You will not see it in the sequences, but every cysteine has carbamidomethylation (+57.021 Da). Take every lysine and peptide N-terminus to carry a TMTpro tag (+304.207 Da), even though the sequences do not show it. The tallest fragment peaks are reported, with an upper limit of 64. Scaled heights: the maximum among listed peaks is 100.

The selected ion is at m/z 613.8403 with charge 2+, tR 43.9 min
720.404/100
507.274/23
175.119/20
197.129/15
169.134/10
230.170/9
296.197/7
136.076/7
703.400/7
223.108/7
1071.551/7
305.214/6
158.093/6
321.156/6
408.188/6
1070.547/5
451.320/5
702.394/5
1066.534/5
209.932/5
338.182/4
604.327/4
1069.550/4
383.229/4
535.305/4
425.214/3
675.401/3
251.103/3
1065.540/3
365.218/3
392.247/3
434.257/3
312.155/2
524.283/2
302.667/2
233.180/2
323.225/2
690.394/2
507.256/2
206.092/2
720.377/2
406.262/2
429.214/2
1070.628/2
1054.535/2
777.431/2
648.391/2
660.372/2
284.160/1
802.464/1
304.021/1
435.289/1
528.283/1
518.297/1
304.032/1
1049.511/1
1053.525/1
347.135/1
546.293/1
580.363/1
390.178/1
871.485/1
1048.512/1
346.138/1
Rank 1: SDPVVSYR
Probability: 99%
Competing matches: none found
Mods: only the fixed ones
Monoisotopic mass: 1225.6627 Da
Explained intensity: 74%
Bonds covered: 7 of 7
Residues whose order the peaks leave open: none
Annotation: 720.40 -> y6, 507.27 -> b2, 175.12 -> y1, 197.13 -> internal-PV, 169.13 -> internal-PV-CO, 296.20 -> internal-PVV, 136.08 -> immonium Y, 703.40 -> b4, 223.11 -> internal-SY-CO, 305.21 -> intact tag, 158.09 -> y1-NH3, 321.16 -> y2-NH3, 408.19 -> y3-NH3, 702.39 -> y6-H2O, 338.18 -> y2, 604.33 -> b3, 383.23 -> internal-PVVS, 425.21 -> y3, 675.40 -> a4, 251.10 -> internal-SY, 392.25 -> b1, 312.16 -> internal-DPV, 524.28 -> y4, 507.26 -> y4-NH3, 802.46 -> b5, 546.29 -> internal-PVVSY, 871.49 -> b6-H2O

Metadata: The origin of the sample is Rattus norvegicus. Experimental condition: strain: Wistar (RjHan:WI), male; material: liver; fraction: 1. The proteins underwent trypsin digestion. Recorded with HCD fragmentation (instrument: Q Exactive HF).